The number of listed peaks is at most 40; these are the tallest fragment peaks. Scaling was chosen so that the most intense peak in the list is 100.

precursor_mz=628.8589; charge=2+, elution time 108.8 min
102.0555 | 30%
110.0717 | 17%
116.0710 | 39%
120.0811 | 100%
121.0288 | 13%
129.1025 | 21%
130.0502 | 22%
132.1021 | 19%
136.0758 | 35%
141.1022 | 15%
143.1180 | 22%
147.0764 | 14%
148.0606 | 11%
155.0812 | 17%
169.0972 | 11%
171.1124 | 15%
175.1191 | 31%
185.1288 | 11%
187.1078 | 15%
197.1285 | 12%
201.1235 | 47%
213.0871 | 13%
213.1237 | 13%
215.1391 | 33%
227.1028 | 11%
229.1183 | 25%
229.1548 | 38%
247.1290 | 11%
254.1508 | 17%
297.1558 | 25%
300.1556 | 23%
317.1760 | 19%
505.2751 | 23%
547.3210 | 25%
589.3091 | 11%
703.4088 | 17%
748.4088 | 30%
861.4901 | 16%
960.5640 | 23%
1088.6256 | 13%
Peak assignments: 120.0811 is F immonium, 141.1022 is a2, 169.0972 is b2, 175.1191 is y1, 297.1558 is b3, 748.4088 is y7, 861.4901 is y8, 960.5640 is y9, 1088.6256 is y10
Possible sequences:
- PAQVLANAFGLR, 0.85
Modified residues: none | Molecular formula: C57H93N17O15 | Monoisotopic mass: 1255.7037 Da

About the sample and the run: Cleavage enzyme: trypsin. The instrument in this experiment was Q Exactive.